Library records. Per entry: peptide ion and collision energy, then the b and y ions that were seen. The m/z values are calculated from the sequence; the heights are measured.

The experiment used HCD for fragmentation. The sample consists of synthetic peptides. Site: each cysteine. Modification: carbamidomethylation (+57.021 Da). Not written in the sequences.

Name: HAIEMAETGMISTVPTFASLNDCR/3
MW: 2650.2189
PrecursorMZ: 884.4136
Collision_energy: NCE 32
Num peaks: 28
175.119 6 y1
209.103 6 b2
226.119 2 b4(2+)
322.187 3 b3
335.150 23 y2
442.203 3 b8(2+)
450.177 3 y3
451.230 4 b4
470.713 10 b9(2+)
536.234 6 b10(2+)
564.219 3 y4
582.270 5 b5
590.774 8 y10(2+)
592.776 6 b11(2+)
653.308 10 b6
677.304 4 y5
764.336 16 y6
782.350 10 b7
835.373 12 y7
883.398 3 b8
940.419 33 b9
982.441 9 y8
1071.460 40 b10
1083.489 5 y9
1180.542 100 y10
1184.544 7 b11
1279.610 3 y11
1467.690 2 y13

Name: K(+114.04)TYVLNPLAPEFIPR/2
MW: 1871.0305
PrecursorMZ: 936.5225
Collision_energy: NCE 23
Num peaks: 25
272.172 16 y2
344.193 11 b2
385.256 4 y3
507.256 11 b3
532.324 3 y4
606.325 29 b4
719.409 38 b5
758.420 84 y6
764.930 3 y13(2+)
815.454 4 y14(2+)
829.457 20 y7
833.452 64 b6
930.504 2 b7
942.541 4 y8
1039.594 100 y9
1043.588 15 b8
1114.625 60 b9
1153.636 48 y10
1266.720 36 y11
1340.721 2 b11
1365.789 13 y12
1487.789 3 b12
1528.852 13 y13
1600.873 9 b13
1629.900 2 y14

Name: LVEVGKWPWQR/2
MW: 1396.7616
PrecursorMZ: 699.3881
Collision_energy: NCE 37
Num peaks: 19
175.119 21 y1
213.160 66 b2
303.178 6 y2
342.202 38 b3
441.271 2 b4
450.746 2 y6(2+)
479.256 4 y7(2+)
489.257 5 y3
528.791 3 y8(2+)
586.310 100 y4
593.312 4 y9(2+)
642.846 5 y10(2+)
772.389 61 y5
812.466 4 b7
900.484 15 y6
957.505 79 y7
1056.574 31 y8
1185.616 42 y9
1284.685 4 y10

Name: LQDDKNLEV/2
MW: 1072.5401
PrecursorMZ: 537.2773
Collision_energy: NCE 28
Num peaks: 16
118.086 29 y1
242.150 65 b2
247.129 8 y2
357.177 10 b3
360.213 1 y3
414.217 7 b7(2+)
478.738 26 b8(2+)
480.735 15 y8(2+)
600.299 7 b5
602.351 5 y5
714.342 20 b6
717.378 11 y6
827.426 42 b7
832.405 100 y7
956.468 35 b8
960.463 14 y8

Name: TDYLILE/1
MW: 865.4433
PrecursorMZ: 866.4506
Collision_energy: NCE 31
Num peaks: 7
217.082 11 b2
261.145 7 y2
374.229 2 y3
380.145 100 b3
493.229 51 b4
606.313 15 b5
719.397 1 b6

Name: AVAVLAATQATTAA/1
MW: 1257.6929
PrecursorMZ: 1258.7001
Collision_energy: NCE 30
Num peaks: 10
171.113 13 b2
242.150 55 b3
341.218 79 b4
454.302 74 b5
525.340 100 b6
562.283 15 y6
596.377 79 b7
697.424 44 b8
825.483 36 b9
896.520 66 b10

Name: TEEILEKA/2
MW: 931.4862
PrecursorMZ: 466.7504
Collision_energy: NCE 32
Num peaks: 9
218.150 65 y2
231.098 100 b2
347.193 46 y3
360.140 45 b3
460.277 58 y4
473.224 14 b4
573.361 37 y5
702.403 61 y6
831.446 13 y7

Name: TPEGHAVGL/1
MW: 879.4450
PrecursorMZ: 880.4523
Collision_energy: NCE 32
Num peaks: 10
199.108 6 b2
385.172 5 b4
496.288 14 y5
522.231 38 b5
553.309 12 y6
593.268 100 b6
682.352 4 y7
692.336 77 b7
749.358 19 b8
779.405 17 y8

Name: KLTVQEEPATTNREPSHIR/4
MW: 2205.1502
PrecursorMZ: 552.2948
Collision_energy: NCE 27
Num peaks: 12
175.119 5 y1
442.302 5 b4
460.244 45 y12(3+)
546.273 15 y14(3+)
555.294 5 y9(2+)
570.361 10 b5
605.818 30 y10(2+)
641.337 15 y11(2+)
689.863 100 y12(2+)
699.404 20 b6
754.384 10 y13(2+)
828.446 10 b7

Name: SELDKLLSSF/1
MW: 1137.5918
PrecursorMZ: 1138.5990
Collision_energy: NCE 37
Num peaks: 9
166.086 6 y1
217.082 100 b2
253.118 3 y2
330.166 23 b3
340.150 6 y3
445.193 32 b4
573.288 11 b5
686.372 54 b6
799.456 6 b7